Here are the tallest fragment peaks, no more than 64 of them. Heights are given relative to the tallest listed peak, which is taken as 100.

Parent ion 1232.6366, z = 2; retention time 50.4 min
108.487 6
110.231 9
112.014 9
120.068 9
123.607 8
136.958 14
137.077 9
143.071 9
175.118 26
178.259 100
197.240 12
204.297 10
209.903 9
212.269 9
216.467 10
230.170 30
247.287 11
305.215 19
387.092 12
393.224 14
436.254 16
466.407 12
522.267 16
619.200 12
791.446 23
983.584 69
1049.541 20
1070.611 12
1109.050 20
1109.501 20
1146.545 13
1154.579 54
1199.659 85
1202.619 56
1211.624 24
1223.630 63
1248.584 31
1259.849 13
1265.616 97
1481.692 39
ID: (tmtpro)-MK(tmtpro)DTDSEEEIREAFR
Certainty: very high, 99%
Neutral mass: 2463.259 Da | Order not fixed by the main ion series: K2-D3, T4-D5, S6-E7, I10-R11, A13-F14
Labelled peaks:
175.118	y1
393.224	y3
522.267	y4
791.446	y6
1049.541	y8
1265.616	y10
1481.692	y12
436.254	b1
983.584	b3
1199.659	b5
1248.584	y10-NH3
1223.630	prec-H2O++
305.215	intact tag

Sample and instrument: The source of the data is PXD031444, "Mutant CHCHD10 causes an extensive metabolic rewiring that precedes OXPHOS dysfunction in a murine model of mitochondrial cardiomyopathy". organism=Mus musculus. The sample: material: heart. The proteins underwent trypsin digestion. Acquisition: HCD on Orbitrap Fusion Lumos.